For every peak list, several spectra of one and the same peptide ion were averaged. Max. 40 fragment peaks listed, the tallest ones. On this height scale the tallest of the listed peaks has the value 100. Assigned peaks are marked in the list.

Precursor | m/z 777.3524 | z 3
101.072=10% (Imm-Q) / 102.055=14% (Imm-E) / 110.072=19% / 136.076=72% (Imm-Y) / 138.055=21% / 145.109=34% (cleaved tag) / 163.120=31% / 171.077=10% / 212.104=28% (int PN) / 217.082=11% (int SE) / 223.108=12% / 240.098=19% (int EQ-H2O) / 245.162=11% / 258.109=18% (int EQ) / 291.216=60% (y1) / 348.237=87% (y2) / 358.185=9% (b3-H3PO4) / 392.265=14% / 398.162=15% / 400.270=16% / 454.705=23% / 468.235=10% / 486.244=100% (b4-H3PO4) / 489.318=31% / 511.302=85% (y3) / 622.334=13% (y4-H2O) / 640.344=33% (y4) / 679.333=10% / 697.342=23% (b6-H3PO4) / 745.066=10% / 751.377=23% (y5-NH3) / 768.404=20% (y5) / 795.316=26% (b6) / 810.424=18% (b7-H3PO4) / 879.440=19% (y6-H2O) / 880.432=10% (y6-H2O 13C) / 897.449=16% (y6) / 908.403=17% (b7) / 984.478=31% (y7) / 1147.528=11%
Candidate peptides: {"(+144.10)-GSS(+79.97)QPNLSTSYSEQEYGK(+144.10)": 0.75, "(+144.10)-GS(+79.97)SQPNLSTSYSEQEYGK(+144.10)": 0.25}
Too few site-determining ions to place the modification firmly.
Protein match: Epsin-2 (Epn2, Q8CHU3)
Protein's organism: Mus musculus

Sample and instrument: Sample source (organism): Mus musculus. Ion dissociation was performed by HCD.